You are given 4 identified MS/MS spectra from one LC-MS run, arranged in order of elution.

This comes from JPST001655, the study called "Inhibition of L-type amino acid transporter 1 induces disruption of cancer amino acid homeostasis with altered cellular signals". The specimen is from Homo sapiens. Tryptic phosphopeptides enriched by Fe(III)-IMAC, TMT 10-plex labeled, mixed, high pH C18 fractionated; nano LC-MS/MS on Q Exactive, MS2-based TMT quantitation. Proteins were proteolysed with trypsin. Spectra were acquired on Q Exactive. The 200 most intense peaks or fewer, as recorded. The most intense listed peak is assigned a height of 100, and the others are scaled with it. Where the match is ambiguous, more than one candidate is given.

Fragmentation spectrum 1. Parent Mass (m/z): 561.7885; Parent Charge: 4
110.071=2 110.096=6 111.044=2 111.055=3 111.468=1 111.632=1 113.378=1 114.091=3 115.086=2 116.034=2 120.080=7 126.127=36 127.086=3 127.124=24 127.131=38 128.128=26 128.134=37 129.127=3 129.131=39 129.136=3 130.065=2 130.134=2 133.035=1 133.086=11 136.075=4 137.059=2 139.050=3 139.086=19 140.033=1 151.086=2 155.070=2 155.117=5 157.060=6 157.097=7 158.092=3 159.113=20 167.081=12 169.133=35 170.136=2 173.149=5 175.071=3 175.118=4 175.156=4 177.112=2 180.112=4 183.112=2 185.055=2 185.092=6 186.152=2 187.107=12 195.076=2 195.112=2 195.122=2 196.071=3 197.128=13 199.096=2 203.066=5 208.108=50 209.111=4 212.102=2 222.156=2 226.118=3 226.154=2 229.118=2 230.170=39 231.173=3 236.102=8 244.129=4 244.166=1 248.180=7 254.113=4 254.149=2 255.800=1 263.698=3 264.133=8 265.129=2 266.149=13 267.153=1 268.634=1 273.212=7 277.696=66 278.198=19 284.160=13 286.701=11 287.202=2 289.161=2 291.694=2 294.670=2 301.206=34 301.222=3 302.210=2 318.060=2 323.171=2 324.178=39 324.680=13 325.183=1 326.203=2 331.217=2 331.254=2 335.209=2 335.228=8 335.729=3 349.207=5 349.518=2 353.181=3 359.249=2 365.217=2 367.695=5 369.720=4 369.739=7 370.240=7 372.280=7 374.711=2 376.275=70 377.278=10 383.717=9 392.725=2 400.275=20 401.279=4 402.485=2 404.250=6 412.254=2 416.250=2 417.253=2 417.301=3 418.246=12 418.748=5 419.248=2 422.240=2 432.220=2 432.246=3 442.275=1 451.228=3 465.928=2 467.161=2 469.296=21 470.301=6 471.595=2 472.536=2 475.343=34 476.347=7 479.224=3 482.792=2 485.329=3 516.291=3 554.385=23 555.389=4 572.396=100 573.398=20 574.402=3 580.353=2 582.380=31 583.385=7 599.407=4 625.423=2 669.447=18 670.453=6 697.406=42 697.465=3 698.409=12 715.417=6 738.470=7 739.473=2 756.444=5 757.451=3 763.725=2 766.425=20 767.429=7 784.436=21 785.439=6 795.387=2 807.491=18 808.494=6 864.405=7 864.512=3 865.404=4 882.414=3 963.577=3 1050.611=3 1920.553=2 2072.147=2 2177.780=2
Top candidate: [+229.1629]-AVS[+79.9663]LDSPVSVGSS[+79.9663]PPVK[+229.1629]
Match probability: 95%
What each peak is: 572.396 = y3; 376.275 = y1; 697.406 = b5-H3PO4; 129.131 = tag reporter; 230.170 = cleaved tag; 127.131 = tag reporter; 128.134 = tag reporter; 126.127 = tag reporter; 169.133 = int(PV-CO); 475.343 = y2; 301.206 = b1; 582.380 = b4-H3PO4; 128.128 = tag reporter; 127.124 = tag reporter; 554.385 = y3-H2O; 469.296 = b3-H3PO4; 784.436 = b6-H3PO4; 159.113 = int(VS-CO); 400.275 = b2; 573.398 = y3 iso1; 669.447 = y4; 266.149 = int(SPV-H2O); 197.128 = int(PV); 284.160 = int(SPV); 187.107 = int(VS); 698.409 = b5-H3PO4 iso1; 167.081 = int(SP-H2O); 286.701 = y3++; 377.278 = y1 iso1; 335.228 = y4++; 738.470 = y5-H3PO4; 372.280 = a2; 273.212 = a1; 369.739 = y5-H3PO4++; 476.347 = y2 iso1; 864.405 = b6-H2O; 370.240 = y5-H3PO4++ iso1; 583.385 = b4-H3PO4 iso1; 157.097 = int(VG); 670.453 = y4 iso1; 470.301 = b3-H3PO4 iso1; 185.092 = int(SP); 785.439 = b6-H3PO4 iso1; 203.066 = int(DS); 555.389 = y3-H2O iso1; 244.129 = int(SVG); 865.404 = b6-H2O iso1; 401.279 = b2 iso1; 882.414 = b6; 231.173 = cleaved tag iso1; 574.402 = y3 iso2; 335.729 = y4++ iso1; 175.071 = int(DS-CO); 226.118 = int(SVG-H2O); 129.136 = tag reporter; 129.127 = tag reporter; 130.134 = tag reporter; 795.387 = b5; 195.112 = int(PP); 302.210 = b1 iso1; 287.202 = y3++ iso1; 359.249 = y1-NH3; 739.473 = y5-H3PO4 iso1; 170.136 = int(PV-CO) iso1; 229.118 = int(LD); 185.055 = int(DS-H2O); 267.153 = int(SPV-H2O) iso1

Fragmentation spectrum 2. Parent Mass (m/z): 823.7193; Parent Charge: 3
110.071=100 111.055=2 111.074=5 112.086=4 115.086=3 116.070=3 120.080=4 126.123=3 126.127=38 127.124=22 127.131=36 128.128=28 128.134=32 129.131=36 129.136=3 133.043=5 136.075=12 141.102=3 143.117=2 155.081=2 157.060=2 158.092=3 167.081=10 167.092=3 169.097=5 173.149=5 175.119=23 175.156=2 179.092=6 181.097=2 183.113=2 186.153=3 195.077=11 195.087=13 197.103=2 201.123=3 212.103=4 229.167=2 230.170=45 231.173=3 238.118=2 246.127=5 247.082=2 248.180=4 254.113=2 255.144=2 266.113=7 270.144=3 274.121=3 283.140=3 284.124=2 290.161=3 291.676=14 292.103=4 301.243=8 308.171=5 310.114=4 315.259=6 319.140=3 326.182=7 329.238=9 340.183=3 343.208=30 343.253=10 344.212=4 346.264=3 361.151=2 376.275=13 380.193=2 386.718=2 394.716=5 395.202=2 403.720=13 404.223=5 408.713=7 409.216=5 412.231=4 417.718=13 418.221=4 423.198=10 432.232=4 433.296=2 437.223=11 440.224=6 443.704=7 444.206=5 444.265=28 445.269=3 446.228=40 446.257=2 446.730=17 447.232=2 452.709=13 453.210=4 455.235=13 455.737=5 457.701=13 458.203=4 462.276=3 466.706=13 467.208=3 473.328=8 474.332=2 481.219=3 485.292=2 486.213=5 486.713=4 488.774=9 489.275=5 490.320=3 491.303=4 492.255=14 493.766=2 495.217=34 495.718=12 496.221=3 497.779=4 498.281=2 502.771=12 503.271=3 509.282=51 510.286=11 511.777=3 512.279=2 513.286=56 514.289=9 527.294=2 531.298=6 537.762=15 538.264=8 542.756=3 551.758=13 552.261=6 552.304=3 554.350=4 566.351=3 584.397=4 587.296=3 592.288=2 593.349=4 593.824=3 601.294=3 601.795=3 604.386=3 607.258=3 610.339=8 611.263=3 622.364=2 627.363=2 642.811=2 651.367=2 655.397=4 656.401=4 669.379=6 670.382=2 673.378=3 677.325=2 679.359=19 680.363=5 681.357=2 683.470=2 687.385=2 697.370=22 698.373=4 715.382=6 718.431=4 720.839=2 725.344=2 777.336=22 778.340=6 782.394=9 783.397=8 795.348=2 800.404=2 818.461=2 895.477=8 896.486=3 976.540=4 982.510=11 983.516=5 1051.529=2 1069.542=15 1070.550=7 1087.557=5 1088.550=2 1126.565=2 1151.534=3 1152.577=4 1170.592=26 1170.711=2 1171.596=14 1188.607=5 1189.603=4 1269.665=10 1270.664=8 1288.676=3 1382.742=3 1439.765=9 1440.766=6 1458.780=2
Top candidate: [+229.1629]-VDS[+79.9663]PSHGLVTSSLC[+57.0215]IPS[+79.9663]PAR
Match probability: 98%
What each peak is: 110.071 = immonium H; 513.286 = b3-H3PO4; 509.282 = y5-H3PO4; 230.170 = cleaved tag; 446.228 = b7-H3PO4++; 126.127 = tag reporter; 129.131 = tag reporter; 127.131 = tag reporter; 495.217 = b7++; 128.134 = tag reporter; 343.208 = y3; 444.265 = b2; 128.128 = tag reporter; 1170.592 = y11-H3PO4; 175.119 = y1; 697.370 = b5-H3PO4; 777.336 = b5-H2O; 127.124 = tag reporter; 446.730 = b7-H3PO4++ iso1; 1069.542 = y10-H3PO4; 1171.596 = y11-H3PO4 iso1; 492.255 = int(PSHGL); 417.718 = b6-H3PO4++; 551.758 = b8++; 466.706 = b6++; 195.087 = int(HG); 457.701 = b6-H2O++; 495.718 = b7++ iso1; 502.771 = b8-H3PO4++; 510.286 = y5-H3PO4 iso1; 982.510 = y9-H3PO4; 1269.665 = y12-H3PO4; 514.289 = b3-H3PO4 iso1; 329.238 = b1; 782.394 = y7-H3PO4; 1439.765 = y14-H3PO4; 1270.664 = y12-H3PO4 iso1; 895.477 = y8-H3PO4; 610.339 = b4-H3PO4; 301.243 = a1; 783.397 = y7-H3PO4 iso1; 1070.550 = y10-H3PO4 iso1; 326.182 = y3-NH3; 1440.766 = y14-H3PO4 iso1; 552.261 = b8++ iso1; 778.340 = b5-H2O iso1; 111.074 = immonium H iso1; 169.097 = int(PA); 486.213 = b7-H2O++; 983.516 = y9-H3PO4 iso1; 308.171 = int(HGL); 246.127 = int(LC[+57.0215]-CO); 133.043 = immonium C(cam); 458.203 = b6-H2O++ iso1; 112.086 = immonium R-NH3; 486.713 = b7-H2O++ iso1; 698.373 = b5-H3PO4 iso1; 412.231 = y4-H3PO4; 418.221 = b6-H3PO4++ iso1; 344.212 = y3 iso1; 467.208 = b6++ iso1; 201.123 = int(VT); 552.304 = b9-H3PO4++; 542.756 = b8-H2O++; 611.263 = b3; 601.294 = b9++; 1382.742 = y13-H3PO4; 274.121 = int(LC[+57.0215]); 141.102 = int(PA-CO); 896.486 = y8-H3PO4 iso1; 607.258 = y5; 129.136 = tag reporter; 503.271 = b8-H3PO4++ iso1; 167.092 = int(HG-CO); 601.795 = b9++ iso1; 231.173 = cleaved tag iso1; 445.269 = b2 iso1; 126.123 = tag reporter; 496.221 = b7++ iso2; 158.092 = y1-NH3; 255.144 = y5-H3PO4++; 622.364 = y6-H3PO4; 795.348 = b5; 592.288 = b9-H2O++; 642.811 = b10-H2O++; 361.151 = int(SLC[+57.0215]); 395.202 = int(SHGL); 447.232 = b7-H3PO4++ iso2; 183.113 = int(VT-H2O)

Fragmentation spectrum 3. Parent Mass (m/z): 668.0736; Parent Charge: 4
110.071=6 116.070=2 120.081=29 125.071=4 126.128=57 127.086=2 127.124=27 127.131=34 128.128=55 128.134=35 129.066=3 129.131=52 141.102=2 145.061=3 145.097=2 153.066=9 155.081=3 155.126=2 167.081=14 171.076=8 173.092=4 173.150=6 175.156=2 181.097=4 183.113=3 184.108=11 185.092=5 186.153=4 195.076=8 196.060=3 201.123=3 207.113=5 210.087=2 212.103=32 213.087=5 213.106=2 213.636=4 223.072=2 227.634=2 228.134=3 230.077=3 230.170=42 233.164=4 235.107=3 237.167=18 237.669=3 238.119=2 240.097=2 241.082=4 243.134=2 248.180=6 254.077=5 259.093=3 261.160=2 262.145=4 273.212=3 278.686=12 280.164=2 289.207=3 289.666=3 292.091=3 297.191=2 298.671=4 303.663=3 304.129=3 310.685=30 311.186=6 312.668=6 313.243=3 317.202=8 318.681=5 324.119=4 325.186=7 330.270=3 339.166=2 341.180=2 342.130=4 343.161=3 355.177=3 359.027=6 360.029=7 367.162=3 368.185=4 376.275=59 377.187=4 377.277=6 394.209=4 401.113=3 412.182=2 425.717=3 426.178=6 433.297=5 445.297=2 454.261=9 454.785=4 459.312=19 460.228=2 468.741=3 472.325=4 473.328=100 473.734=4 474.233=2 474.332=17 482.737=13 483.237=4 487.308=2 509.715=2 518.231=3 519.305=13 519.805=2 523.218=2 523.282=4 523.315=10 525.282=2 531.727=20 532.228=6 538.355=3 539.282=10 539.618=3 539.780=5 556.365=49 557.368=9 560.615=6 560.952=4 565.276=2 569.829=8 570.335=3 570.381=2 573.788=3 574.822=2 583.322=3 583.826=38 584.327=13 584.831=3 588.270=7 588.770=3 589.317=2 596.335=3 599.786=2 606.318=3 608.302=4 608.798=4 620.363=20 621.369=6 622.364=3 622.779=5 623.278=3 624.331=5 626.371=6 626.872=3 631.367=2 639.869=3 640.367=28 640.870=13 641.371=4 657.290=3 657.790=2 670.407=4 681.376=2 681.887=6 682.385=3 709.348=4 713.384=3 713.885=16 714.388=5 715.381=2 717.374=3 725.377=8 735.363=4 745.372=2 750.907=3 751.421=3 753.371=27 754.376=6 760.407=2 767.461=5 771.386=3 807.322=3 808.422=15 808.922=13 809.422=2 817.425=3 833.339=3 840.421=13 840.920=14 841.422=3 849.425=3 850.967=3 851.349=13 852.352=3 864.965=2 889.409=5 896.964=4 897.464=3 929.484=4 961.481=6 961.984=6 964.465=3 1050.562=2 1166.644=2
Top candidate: [+229.1629]-SHS[+79.9663]TEPNLSSFLNDPNPM[+15.9949]K[+229.1629]
Match probability: 95%
What each peak is: 376.275 = y1; 126.128 = tag reporter; 128.128 = tag reporter; 129.131 = tag reporter; 556.365 = y3-CH4SO; 230.170 = cleaved tag; 128.134 = tag reporter; 127.131 = tag reporter; 310.685 = y3++; 120.081 = immonium F; 127.124 = tag reporter; 753.371 = b5-H3PO4; 531.727 = b7++; 620.363 = y3; 459.312 = y2-CH4SO; 851.349 = b5; 482.737 = b7-H3PO4++; 278.686 = y3-CH4SO++; 539.282 = b8-H3PO4++; 523.315 = y2; 454.261 = b2; 557.368 = y3-CH4SO iso1; 317.202 = b1; 588.270 = b8++; 325.186 = int(PNL); 754.376 = b5-H3PO4 iso1; 621.369 = y3 iso1; 532.228 = b7++ iso1; 426.178 = b5++; 312.668 = b4-H3PO4++; 377.277 = y1 iso1; 110.071 = immonium H; 311.186 = y3++ iso1; 539.780 = b8-H3PO4++ iso1; 767.461 = y5-CH4SO; 624.331 = b4-H3PO4; 622.779 = b9-H2O++; 523.282 = b3-H3PO4; 483.237 = b7-H3PO4++ iso1; 377.187 = b5-H3PO4++; 262.145 = b3-H3PO4++; 670.407 = y4-CH4SO; 964.465 = b7-H3PO4; 425.717 = b6-H3PO4++; 588.770 = b8++ iso1; 343.161 = int(LND); 852.352 = b5 iso1; 623.278 = b9-H2O++ iso1; 289.207 = a1; 717.374 = y4-NH3; 833.339 = b5-H2O; 227.634 = b2++; 523.218 = b7-NH3++

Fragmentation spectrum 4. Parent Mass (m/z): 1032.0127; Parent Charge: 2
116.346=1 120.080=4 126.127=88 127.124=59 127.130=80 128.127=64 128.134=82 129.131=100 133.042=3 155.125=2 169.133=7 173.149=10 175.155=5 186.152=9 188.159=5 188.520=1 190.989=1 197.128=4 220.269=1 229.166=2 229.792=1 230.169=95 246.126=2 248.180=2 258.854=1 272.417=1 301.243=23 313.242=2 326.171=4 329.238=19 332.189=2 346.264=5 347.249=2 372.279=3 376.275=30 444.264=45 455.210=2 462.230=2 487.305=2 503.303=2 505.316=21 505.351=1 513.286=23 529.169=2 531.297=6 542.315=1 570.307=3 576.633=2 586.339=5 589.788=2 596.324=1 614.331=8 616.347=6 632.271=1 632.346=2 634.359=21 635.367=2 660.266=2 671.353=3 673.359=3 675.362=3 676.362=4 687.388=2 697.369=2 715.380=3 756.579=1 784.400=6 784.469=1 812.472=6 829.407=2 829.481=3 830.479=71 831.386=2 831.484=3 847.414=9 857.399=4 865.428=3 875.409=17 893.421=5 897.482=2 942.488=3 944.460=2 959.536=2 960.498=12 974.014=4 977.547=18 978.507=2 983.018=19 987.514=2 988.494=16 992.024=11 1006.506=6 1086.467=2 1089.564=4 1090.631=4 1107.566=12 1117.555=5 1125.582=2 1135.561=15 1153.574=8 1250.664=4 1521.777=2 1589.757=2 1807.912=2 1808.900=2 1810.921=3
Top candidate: [+229.1629]-VDSTT[+79.9663]C[+57.0215]LFPVEEK[+229.1629]
Match probability: 85%
Runners-up: [+229.1629]-VDST[+79.9663]TC[+57.0215]LFPVEEK[+229.1629], 10%
What each peak is (best match): 129.131 = tag reporter; 230.169 = cleaved tag; 126.127 = tag reporter; 128.134 = tag reporter; 127.130 = tag reporter; 830.479 = y5; 128.127 = tag reporter; 127.124 = tag reporter; 444.264 = b2; 376.275 = y1; 513.286 = b3-H2O; 301.243 = a1; 634.359 = y3; 505.316 = y2; 329.238 = b1; 983.018 = prec-H3PO4++; 977.547 = y6; 875.409 = b6-H3PO4; 988.494 = b7-H3PO4; 1135.561 = b8-H3PO4; 614.331 = b4-H2O; 169.133 = int(PV-CO); 616.347 = y3-H2O; 812.472 = y5-H2O; 531.297 = b3; 1250.664 = y8; 326.171 = int(PVE); 1090.631 = y7; 197.128 = int(PV); 120.080 = immonium F; 715.380 = b5-H3PO4; 133.042 = immonium C(cam); 831.484 = y5 iso1; 487.305 = y2-H2O; 959.536 = y6-H2O; 1086.467 = b7; 1521.777 = y11-H3PO4; 455.210 = int(PVEE); 635.367 = y3 iso1; 1589.757 = b12-H3PO4; 632.346 = b4; 503.303 = a3